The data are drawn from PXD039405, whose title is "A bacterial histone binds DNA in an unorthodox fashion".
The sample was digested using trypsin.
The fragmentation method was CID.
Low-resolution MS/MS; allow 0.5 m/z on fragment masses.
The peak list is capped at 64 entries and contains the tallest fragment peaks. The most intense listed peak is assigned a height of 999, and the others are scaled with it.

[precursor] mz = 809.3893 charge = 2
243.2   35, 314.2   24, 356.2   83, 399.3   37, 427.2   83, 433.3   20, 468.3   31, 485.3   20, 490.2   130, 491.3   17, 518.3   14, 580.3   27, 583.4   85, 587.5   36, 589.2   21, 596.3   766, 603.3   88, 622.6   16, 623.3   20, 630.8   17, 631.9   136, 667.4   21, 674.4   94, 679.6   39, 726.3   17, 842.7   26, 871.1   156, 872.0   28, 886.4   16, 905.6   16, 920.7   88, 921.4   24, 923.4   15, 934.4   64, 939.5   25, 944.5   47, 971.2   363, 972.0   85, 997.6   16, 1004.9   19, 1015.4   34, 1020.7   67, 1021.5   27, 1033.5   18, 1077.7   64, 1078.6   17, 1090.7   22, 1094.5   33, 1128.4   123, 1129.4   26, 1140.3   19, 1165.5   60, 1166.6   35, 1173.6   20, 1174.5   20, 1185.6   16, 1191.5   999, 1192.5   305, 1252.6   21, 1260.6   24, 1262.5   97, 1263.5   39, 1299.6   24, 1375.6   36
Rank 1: IELAPC[Carbamidomethyl]MEALGNSGR
Estimated probability: 99%
Other candidates: nothing close
Mods: carbamidomethylation on C6; Elemental formula: C66H112N20O23S2; Calculated monoisotopic mass: 1616.7651 Da; Share of listed intensity explained: 67%; Neutral mass: 1616.764 Da
Annotation:
243.2   35 = b2, 314.2   24 = unknown, 356.2   83 = b3, 399.3   37 = a4, 427.2   83 = b4, 433.3   20 = y4, 468.3   31 = unknown, 485.3   20 = unknown, 490.2   130 = y5, 491.3   17 = y5 iso1, 518.3   14 = unknown, 580.3   27 = unknown, 583.4   85 = unknown, 587.5   36 = unknown, 589.2   21 = unknown, 596.3   766 = y11^2, 603.3   88 = y6, 622.6   16 = unknown, 623.3   20 = unknown, 630.8   17 = unknown, 631.9   136 = y12^2, 667.4   21 = unknown, 674.4   94 = y7, 679.6   39 = unknown, 726.3   17 = unknown, 842.7   26 = unknown, 871.1   156 = unknown, 872.0   28 = unknown, 886.4   16 = unknown, 905.6   16 = unknown, 920.7   88 = unknown, 921.4   24 = unknown, 923.4   15 = unknown, 934.4   64 = y9, 939.5   25 = unknown, 944.5   47 = b8, 971.2   363 = unknown, 972.0   85 = unknown, 997.6   16 = unknown, 1004.9   19 = unknown, 1015.4   34 = b9, 1020.7   67 = unknown, 1021.5   27 = unknown, 1033.5   18 = unknown, 1077.7   64 = unknown, 1078.6   17 = unknown, 1090.7   22 = unknown, 1094.5   33 = y10, 1128.4   123 = b10, 1129.4   26 = b10 iso1, 1140.3   19 = unknown, 1165.5   60 = unknown, 1166.6   35 = unknown, 1173.6   20 = unknown, 1174.5   20 = unknown, 1185.6   16 = b11, 1191.5   999 = y11, 1192.5   305 = y11 iso1, 1252.6   21 = unknown, 1260.6   24 = unknown, 1262.5   97 = y12, 1263.5   39 = y12 iso1, 1299.6   24 = b12, 1375.6   36 = y13